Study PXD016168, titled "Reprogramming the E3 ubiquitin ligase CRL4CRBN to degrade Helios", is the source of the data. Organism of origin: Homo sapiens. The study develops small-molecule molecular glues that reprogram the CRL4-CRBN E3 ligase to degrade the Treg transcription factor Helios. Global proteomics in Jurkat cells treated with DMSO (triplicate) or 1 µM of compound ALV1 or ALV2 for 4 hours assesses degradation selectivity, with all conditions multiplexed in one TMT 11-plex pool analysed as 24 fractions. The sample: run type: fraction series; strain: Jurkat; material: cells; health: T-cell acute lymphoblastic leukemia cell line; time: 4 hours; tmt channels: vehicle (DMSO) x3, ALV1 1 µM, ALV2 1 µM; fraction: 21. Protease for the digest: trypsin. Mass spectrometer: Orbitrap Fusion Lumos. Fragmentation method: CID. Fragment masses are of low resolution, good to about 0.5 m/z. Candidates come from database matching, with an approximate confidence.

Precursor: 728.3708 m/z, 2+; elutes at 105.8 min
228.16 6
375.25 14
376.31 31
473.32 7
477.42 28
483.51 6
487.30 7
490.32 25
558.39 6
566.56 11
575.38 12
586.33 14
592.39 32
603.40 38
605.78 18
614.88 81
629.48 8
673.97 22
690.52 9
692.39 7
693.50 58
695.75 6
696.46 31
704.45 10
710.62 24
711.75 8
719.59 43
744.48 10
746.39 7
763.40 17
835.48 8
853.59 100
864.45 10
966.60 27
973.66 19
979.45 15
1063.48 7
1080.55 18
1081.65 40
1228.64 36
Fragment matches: 376.31 = y1 | 477.42 = y2 | 592.39 = y3 | 693.50 = y4 | 853.59 = y5 | 966.60 = y6 | 1081.65 = y7 | 1228.64 = y8 | 614.88 = y8^2 | 228.16 = b2 | 375.25 = b3 | 490.32 = b4 | 603.40 = b5 | 763.40 = b6 | 864.45 = b7 | 979.45 = b8 | 1080.55 = b9 | 835.48 = y5-18 | 473.32 = b4-17 | 586.33 = b5-17 | 746.39 = b6-17 | 1063.48 = b9-17 | 575.38 = y3-17 or a5 | 719.59 = p-18^2
Peptide: NIFDLC(+57.02)TDTK(+229.16)
Certainty: 99%
Chemical formula: C60[13C]4H103N14[15N]O21S | Calculated monoisotopic mass: 1454.7278 Da | Precursor error: -0.5 ppm | Matched intensity: 77% | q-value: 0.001 | Protein match: DDB1- and CUL4-associated factor 1 (DCAF1, Q9Y4B6) | Organism: Homo sapiens | Neutral mass: 1454.727 Da | Order not shown by the fragments: N1-I2